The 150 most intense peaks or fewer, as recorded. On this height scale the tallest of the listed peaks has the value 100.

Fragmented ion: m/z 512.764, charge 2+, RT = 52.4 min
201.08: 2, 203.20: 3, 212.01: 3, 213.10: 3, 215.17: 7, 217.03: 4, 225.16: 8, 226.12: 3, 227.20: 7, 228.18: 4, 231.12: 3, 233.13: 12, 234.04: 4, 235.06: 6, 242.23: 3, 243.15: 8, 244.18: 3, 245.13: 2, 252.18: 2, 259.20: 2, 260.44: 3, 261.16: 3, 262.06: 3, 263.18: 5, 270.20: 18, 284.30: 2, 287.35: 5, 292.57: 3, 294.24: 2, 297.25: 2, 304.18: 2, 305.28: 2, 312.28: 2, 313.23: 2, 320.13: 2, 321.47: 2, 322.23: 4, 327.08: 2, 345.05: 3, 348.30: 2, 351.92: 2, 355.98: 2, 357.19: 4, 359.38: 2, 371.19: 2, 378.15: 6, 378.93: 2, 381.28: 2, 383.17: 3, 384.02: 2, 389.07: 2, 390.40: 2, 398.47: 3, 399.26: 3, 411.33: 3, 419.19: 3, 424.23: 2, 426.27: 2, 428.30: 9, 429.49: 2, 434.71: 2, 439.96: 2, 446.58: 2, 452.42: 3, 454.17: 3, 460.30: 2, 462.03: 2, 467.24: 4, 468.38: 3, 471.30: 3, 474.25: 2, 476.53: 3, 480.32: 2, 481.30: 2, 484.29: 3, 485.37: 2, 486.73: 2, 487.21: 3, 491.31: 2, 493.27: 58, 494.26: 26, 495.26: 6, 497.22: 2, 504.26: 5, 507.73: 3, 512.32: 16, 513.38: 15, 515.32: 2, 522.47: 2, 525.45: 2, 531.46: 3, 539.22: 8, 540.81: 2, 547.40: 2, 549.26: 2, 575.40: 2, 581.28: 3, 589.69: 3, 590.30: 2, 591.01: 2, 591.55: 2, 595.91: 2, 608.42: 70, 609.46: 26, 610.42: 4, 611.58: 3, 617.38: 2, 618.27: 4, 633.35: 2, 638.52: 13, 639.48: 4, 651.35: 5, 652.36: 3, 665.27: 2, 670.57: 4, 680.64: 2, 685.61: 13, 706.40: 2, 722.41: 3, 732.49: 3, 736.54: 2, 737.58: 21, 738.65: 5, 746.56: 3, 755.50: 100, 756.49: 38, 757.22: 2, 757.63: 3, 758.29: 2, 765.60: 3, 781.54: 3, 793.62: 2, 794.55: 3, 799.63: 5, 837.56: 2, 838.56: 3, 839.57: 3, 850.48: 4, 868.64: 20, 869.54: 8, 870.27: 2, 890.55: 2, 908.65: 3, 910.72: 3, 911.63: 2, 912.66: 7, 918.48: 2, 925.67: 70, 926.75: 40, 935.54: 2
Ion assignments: 322.23 = y2 +FR, 493.27 = y4 +GN, 608.42 = y5 +D, 755.50 = y6 +F, 868.64 = y7 +L, 925.67 = y8 +G, 270.20 = b3 +VGL, 737.58 = y6-H2O, 685.61 = b7-H2O, 494.26 = y4 isotope, 609.46 = y5 isotope, 738.65 = y6-H2O isotope, 756.49 = y6 isotope, 869.54 = y7 isotope, 926.75 = y8 isotope
Plausible peptides: {"VGLFDGNFR": 0.99}
Modified residues: none | Molecular formula: C47H69N13O13 | Intensity explained: 54% | Cleavages seen: 6 of 8 | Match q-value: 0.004 | Neutral mass: 1023.513 Da | Specificity: one end was not made by the enzyme

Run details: This sample is of Arabidopsis thaliana origin. Conditions of this sample: genotype: DCS4 overexpression (Flag tag); treatment: immunoprecipitation bait DCS4 (Flag tag). Digestion: trypsin. Fragmentation by HCD; spectra measured on Orbitrap Fusion. Fragment masses are of low resolution, good to about 0.5 m/z.